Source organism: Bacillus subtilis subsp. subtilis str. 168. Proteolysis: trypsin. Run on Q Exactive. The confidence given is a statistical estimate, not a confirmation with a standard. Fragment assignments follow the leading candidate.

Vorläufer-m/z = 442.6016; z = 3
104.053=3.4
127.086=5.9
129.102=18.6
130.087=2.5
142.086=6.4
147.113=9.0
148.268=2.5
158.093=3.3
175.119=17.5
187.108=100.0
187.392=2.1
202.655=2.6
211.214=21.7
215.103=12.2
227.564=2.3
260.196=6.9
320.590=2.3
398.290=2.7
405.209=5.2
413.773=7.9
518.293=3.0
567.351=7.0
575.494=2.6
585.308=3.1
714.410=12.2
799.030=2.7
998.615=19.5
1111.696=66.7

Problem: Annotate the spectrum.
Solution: 175.119 -> y1+ +R | 405.209 -> y3+ +TE | 518.293 -> y4+ +I | 714.410 -> y6+ +PV | 998.615 -> y8+ +KR | 1111.696 -> y9+ +L | 215.103 -> b2+ +DV | 158.093 -> y1-NH3+ | 187.108 -> a2+ | 398.290 -> int LKR

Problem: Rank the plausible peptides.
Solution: DVLKRPVITER
Confidence: 99%